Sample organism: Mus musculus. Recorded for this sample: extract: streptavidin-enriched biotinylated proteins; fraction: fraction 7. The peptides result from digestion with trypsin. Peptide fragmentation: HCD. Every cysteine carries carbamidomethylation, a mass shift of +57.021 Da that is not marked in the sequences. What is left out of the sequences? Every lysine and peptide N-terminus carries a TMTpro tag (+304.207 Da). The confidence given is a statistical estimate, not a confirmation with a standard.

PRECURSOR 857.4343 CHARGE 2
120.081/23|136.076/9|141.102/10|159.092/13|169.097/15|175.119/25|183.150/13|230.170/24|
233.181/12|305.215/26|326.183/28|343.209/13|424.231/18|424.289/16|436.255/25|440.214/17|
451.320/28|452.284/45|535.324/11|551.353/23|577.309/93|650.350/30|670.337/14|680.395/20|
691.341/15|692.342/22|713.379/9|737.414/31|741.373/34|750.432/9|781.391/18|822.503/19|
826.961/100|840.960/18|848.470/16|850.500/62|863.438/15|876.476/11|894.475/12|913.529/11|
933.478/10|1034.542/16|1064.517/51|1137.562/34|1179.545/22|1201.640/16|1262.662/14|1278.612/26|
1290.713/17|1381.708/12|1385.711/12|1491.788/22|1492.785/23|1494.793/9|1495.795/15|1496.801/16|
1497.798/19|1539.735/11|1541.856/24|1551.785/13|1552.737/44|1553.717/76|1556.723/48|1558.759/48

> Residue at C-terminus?
The residue is arginine (R).

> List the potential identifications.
{"MVDMLQDSFPAR": "confident, 99%"}

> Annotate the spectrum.
y1 (175.119) | y3 (343.209) | y5 (577.309) | y6 (692.342) | y8 (933.478) | y9 (1064.517) | y10 (1179.545) | y11 (1278.612) | b1 (436.255) | b2 (535.324) | b3 (650.350) | b4 (781.391) | b5 (894.475) | b7 (1137.562) | y3-NH3 (326.183) | F immonium (120.081) | tag ion (305.215)